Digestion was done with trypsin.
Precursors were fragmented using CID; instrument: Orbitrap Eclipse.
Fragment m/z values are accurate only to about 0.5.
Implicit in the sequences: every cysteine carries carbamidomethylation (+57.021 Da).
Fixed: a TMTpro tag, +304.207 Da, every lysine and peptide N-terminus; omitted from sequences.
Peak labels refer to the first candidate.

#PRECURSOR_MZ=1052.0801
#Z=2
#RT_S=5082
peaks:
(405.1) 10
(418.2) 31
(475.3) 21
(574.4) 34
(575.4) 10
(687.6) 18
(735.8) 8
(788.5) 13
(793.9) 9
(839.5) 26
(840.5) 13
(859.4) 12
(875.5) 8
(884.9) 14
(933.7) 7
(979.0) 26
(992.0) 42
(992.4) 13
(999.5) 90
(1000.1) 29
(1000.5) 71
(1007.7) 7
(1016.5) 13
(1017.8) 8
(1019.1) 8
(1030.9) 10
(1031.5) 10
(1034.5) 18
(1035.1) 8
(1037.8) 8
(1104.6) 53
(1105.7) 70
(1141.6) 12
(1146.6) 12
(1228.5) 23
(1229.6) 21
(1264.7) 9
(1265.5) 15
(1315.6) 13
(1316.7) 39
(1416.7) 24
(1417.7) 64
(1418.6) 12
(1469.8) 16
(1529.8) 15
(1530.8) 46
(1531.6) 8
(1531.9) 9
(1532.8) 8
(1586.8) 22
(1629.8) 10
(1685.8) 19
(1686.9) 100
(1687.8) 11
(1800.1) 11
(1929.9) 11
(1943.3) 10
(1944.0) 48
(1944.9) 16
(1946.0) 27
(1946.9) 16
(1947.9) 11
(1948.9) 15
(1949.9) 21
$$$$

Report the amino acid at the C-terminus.
Residue: arginine (R).

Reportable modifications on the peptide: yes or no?
The answer is no.

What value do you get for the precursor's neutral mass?
Neutral mass: 2102.146 Da; formula: (m/z − 1.00728) × 2.

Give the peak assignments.
y8 839.5, y9 +C 999.5, y12 +GGD 1228.5, y13 +S 1315.6, y14 +T 1416.7, y15 +L 1529.8, y17 +GV 1685.8, b1 +I 418.2, b2 +G 475.3, b3 +V 574.4, b4 +L 687.6, b5 +T 788.5, b6 +S 875.5, b9 +GGD 1104.6, b10 +C 1264.7, b3 13C 575.4, y8 13C 840.5, y12 13C 1229.6

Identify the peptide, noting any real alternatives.
IGVLTSGGDCPGLNAVIR
Confidence in the match: 0.99
Alternative assignments: none found

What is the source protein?
ATP-dependent 6-phosphofructokinase (pfkA, A0A291Q1J8), residues 3 to 20.

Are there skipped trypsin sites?
No missed cleavages.